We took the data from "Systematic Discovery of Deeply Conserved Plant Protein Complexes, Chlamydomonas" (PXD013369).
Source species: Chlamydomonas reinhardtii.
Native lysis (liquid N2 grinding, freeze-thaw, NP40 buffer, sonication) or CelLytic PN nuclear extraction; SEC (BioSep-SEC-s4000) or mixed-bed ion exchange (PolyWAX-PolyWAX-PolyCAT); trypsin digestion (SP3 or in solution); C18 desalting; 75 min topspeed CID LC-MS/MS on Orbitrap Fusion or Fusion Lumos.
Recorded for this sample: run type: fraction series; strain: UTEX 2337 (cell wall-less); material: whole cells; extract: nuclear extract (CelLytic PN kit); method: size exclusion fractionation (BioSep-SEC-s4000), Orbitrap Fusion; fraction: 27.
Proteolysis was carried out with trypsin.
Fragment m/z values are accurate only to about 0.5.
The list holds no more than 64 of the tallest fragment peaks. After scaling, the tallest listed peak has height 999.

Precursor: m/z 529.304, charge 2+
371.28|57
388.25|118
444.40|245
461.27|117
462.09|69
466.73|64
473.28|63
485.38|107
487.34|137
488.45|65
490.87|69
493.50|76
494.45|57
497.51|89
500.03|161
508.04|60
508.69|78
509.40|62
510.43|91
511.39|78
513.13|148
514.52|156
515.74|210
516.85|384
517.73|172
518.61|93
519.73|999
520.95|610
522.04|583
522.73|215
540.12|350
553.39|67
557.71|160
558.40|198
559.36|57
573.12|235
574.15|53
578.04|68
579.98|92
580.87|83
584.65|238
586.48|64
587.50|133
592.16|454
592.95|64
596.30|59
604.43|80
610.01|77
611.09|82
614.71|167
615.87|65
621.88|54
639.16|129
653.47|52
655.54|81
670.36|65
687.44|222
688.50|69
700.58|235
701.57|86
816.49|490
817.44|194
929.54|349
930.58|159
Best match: KLEEAVAAAR - confident, 99%
Modifications: none
Elemental formula: C45H80N14O15
Calculated mass: 1056.5928 Da
Share of listed intensity explained: 20%
Protein: Raptor N-terminal CASPase-like domain-containing protein (CHLRE_08g371957v5, A0A2K3DHD1)
Observed mass: 1056.593 Da
Order not fixed by the main ion series: A7-R10
Annotation:
- y4+, 388.25
- y5+, 487.34
- b5-H2O+, 553.39
- y6+, 558.40
- y6+ iso1, 559.36
- b6-NH3+, 653.47
- y7+, 687.44
- y7+ iso1, 688.50
- y8+, 816.49
- y8+ iso1, 817.44
- y9+, 929.54
- y9+ iso1, 930.58